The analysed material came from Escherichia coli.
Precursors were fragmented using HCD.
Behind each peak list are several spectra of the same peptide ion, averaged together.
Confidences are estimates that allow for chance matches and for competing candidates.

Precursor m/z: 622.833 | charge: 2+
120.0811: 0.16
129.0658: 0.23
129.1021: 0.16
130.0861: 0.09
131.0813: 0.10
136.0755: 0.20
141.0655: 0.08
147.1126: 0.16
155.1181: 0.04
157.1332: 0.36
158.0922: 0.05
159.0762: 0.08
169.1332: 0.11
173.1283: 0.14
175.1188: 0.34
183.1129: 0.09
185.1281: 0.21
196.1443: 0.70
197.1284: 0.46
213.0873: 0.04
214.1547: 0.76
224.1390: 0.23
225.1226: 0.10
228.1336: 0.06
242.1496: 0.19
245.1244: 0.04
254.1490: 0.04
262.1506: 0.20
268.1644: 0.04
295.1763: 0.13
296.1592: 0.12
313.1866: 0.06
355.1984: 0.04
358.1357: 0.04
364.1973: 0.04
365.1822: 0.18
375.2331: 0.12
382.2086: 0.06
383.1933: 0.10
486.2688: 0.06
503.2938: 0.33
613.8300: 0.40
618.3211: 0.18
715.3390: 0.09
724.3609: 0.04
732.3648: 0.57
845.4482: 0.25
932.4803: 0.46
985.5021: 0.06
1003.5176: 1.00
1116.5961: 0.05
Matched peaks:
- y9, 1003.52
- a2, 214.15
- y6, 732.36
- y8, 932.48
- p-H2O++, 613.83
- int(IA-CO), 157.13
- y1, 175.12
- y4, 503.29
- y7, 845.45
- b2-H2O, 224.14
- int(IA), 185.13
- y2, 262.15
- b2, 242.15
- y5, 618.32
- b3-H2O, 295.18
- b3-NH3, 296.16
- y3, 375.23
- int(AS-CO), 131.08
- b4-NH3, 383.19
- b2-NH3, 225.12
- y6-NH3, 715.34
- int(AS), 159.08
- int(AS-H2O), 141.07
- b3, 313.19
- int(LN), 228.13
- y9-H2O, 985.50
- y4-NH3, 486.27
- b4-H2O, 382.21
- y1-NH3, 158.09
- y10, 1116.60
- int(NDQ), 358.14
- b7-H2O, 724.36
- y2-NH3, 245.12
Best match: QIASLNDQISR - almost certain, 99%
Mods: none; Bond coverage: 10 of 10; Organism: Escherichia coli; Residues the ladder does not order: none